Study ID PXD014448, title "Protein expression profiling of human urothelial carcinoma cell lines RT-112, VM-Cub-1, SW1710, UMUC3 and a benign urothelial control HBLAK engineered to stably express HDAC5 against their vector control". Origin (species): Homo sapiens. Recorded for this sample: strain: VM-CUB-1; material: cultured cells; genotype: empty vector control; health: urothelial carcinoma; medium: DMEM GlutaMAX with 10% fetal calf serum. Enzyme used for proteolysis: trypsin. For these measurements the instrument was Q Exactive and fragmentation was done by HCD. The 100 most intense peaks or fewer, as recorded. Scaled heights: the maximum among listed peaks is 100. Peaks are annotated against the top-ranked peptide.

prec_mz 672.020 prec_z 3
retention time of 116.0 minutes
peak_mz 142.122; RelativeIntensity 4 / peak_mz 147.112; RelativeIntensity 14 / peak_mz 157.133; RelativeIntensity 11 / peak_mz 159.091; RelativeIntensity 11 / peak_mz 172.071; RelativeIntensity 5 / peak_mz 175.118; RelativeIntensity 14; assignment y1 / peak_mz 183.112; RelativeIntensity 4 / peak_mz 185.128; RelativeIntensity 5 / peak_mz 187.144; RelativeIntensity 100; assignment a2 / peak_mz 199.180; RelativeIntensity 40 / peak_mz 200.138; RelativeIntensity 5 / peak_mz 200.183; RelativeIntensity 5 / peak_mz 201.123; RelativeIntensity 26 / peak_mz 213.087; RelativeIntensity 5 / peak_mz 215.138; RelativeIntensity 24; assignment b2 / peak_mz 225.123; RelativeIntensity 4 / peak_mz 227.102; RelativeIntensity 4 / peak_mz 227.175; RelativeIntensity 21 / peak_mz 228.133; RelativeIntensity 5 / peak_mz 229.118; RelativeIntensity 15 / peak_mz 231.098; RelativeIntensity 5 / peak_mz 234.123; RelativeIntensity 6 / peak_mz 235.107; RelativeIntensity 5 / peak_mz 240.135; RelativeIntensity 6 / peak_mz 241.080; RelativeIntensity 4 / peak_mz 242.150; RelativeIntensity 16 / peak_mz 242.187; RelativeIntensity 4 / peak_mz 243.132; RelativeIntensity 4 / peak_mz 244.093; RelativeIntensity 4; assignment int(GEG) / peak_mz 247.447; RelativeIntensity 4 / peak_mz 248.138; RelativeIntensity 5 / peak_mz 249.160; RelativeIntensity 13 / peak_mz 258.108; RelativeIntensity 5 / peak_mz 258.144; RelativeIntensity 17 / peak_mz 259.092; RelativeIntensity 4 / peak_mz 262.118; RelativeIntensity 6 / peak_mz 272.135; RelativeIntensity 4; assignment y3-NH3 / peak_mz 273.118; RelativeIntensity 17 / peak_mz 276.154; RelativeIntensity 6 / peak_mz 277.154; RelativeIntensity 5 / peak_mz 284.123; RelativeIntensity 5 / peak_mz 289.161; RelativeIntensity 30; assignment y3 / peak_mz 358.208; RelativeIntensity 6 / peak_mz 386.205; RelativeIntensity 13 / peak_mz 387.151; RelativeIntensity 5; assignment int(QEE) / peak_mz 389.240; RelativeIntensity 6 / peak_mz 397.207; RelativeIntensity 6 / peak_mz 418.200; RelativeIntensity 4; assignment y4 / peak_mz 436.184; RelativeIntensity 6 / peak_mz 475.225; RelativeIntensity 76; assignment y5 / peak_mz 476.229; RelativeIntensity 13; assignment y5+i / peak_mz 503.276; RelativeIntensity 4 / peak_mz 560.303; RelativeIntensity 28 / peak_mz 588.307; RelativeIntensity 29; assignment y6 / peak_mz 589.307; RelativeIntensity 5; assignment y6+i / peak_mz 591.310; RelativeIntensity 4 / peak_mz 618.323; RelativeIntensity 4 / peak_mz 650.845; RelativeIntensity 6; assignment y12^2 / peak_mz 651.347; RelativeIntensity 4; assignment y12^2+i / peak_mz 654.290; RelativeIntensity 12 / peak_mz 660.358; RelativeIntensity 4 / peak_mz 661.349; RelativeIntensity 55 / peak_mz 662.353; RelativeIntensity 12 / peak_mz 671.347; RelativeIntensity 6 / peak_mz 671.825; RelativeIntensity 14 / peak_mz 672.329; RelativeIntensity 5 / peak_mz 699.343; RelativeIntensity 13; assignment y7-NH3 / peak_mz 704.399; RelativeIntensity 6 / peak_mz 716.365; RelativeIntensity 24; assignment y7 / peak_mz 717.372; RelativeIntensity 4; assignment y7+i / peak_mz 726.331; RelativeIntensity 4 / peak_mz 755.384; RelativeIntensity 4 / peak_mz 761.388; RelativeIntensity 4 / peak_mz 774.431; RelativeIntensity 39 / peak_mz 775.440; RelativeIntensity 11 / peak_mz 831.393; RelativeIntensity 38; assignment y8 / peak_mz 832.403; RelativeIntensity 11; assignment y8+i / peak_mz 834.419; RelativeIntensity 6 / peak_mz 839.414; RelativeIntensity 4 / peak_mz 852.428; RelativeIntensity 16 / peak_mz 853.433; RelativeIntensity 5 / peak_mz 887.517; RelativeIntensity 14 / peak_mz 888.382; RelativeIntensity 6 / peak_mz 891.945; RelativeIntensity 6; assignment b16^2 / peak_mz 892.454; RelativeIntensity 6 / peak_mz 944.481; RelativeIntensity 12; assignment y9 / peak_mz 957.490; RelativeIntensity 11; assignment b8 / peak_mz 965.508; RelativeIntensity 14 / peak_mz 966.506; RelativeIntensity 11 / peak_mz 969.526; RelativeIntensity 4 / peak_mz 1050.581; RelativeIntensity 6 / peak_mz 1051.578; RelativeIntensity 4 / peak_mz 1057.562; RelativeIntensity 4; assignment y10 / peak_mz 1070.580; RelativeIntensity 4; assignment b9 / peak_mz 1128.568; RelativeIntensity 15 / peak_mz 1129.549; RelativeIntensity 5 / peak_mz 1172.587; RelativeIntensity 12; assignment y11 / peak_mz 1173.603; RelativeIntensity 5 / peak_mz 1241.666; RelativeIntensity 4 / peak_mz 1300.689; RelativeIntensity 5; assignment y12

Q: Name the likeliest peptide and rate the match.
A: TLQEEIKDLIDQLGEGGR, 0.99
Probably co-isolated: ALGFPEGLVIQAYFAC(cam)EK [z=3] - 147.11 y1, 185.13 b2, 242.15 b3, 276.15 y2, 436.18 y3, 654.29 y5, 672.33 b7